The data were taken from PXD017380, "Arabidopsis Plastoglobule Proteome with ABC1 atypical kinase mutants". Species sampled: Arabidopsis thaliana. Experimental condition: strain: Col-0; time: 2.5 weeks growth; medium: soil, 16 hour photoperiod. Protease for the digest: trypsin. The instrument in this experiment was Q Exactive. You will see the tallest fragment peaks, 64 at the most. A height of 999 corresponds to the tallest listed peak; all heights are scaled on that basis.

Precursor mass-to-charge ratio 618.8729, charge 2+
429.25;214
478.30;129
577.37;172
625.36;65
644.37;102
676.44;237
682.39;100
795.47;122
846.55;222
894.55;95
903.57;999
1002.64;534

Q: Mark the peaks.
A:
mz,ion
478.30,y4
577.37,y5 +V
676.44,y6 +V
846.55,y8 +GI
903.57,y9 +G
1002.64,y10 +V

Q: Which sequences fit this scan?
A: SFVGGIVVAFLK
Assignment confidence: firm
Also possible: -

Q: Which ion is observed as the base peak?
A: The ion y9 gives the peak at m/z 903.57; it corresponds to the last 9 residues (GGIVVAFLK), charge 1+.